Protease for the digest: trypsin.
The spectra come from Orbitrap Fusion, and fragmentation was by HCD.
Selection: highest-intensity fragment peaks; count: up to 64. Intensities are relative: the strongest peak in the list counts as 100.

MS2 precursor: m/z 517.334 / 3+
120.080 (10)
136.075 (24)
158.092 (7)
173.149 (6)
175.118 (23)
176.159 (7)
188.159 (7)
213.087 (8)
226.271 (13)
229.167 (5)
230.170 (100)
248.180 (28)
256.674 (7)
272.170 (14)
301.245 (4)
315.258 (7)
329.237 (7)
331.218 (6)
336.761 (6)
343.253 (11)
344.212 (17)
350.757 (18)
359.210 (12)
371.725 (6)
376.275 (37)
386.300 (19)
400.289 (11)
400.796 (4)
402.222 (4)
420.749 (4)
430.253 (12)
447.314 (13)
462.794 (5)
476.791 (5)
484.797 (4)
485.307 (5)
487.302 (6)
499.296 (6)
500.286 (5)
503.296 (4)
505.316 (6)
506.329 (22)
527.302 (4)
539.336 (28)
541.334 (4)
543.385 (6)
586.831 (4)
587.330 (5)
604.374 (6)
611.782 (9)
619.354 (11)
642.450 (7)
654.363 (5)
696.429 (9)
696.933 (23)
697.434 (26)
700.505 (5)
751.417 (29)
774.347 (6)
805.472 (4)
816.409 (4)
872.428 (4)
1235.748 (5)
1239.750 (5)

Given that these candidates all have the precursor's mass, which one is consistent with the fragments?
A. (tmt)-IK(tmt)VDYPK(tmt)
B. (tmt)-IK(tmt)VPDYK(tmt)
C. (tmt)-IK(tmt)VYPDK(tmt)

(tmt)-IK(tmt)VPDYK(tmt), listed as B. b and y ions matched: 8 for A, 10 for B and 7 for C.

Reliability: 99%
Assigned peaks:
  376.275 y1
  539.336 y2
  654.363 y3
  751.417 y4
  604.374 y6++
  343.253 b1
  700.505 b2
  350.757 b2++
  400.289 b3++
  506.329 b5++
  315.258 a1
  136.075 immonium Y
  230.170 whole tag